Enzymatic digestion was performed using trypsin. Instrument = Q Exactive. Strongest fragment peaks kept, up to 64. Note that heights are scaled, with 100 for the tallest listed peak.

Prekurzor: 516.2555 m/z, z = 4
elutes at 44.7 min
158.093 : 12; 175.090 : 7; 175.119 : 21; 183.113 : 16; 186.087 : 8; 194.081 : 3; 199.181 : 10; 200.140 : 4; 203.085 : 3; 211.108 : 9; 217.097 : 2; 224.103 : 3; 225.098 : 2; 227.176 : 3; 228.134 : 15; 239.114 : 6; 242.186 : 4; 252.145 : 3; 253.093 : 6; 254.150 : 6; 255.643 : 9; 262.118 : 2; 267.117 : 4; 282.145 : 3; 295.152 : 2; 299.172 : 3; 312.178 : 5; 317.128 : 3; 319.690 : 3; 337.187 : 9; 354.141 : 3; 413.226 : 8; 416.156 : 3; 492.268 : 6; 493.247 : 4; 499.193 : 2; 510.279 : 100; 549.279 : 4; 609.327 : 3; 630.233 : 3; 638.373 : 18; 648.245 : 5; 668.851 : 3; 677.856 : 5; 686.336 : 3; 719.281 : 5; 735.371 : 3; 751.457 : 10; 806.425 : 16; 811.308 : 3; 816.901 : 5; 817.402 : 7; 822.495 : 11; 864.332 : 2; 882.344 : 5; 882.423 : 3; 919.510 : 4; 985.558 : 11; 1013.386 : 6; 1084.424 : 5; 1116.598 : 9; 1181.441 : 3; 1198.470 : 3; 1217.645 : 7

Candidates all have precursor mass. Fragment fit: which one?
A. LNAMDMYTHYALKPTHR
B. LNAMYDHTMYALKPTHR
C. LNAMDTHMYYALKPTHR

B, peptide LNAMYDHTMYALKPTHR.

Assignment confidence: 0.99
Peak labels: y1-NH3 158.093; int(AM-CO) 175.090; y1 175.119; int(NA) 186.087; a2 200.140; int(AM) 203.085; b2-NH3 211.108; int(DH-CO) 225.098; b2 228.134; int(HT) 239.114; int(LK) 242.186; int(DH) 253.093; y4^2+ 255.643; b3-NH3 282.145; y2-NH3 295.152; b3 299.172; y2 312.178; int(NAM) 317.128; y5^2+ 319.690; int(DHT) 354.141; y3 413.226; int(YDH) 416.156; y4-H2O 492.268; y4-NH3 493.247; y4 510.279; y10^2+ 609.327; y5 638.373; y11-H2O^2+ 668.851; y11^2+ 677.856; y12^2+ 735.371; y6 751.457; y13^2+ 816.901; y13^2+ M+1 817.402; y7 822.495; y14^2+ 882.423; y8 985.558; y9 1116.598; y10 1217.645